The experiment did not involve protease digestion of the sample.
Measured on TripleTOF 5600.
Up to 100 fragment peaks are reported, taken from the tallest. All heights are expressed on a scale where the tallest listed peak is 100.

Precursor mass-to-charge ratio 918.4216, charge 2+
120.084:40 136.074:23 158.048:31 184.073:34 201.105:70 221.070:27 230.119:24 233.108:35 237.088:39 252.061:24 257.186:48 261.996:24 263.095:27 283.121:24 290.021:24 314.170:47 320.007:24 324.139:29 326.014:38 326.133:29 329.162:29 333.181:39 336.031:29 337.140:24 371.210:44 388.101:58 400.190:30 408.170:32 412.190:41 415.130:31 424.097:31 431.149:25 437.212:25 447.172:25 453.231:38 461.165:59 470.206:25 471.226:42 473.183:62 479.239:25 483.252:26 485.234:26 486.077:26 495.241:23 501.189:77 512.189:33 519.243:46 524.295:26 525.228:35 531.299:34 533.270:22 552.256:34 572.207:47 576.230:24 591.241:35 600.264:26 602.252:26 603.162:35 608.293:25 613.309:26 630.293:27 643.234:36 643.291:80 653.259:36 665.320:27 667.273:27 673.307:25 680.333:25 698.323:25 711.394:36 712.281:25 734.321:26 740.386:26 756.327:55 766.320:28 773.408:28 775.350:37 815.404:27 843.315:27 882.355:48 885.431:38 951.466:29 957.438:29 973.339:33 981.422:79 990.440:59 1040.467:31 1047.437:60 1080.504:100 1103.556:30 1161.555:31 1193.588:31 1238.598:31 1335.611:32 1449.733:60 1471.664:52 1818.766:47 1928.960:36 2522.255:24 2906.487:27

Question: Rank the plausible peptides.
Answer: {"(ac)-DDDIAALVVDNGSGMCKA": "99%"}

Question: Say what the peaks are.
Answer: 158.048: b1, 388.101: b3, 501.189: b4, 572.207: b5, 643.234: b6, 653.259: y7, 756.327: b7, 773.408: y16-H2O(2+), 882.355: y9, 981.422: y10, 1080.504: y11, 1193.588: y12, 1335.611: y14

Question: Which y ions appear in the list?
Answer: y7, y9, y10, y11, y12 and y14.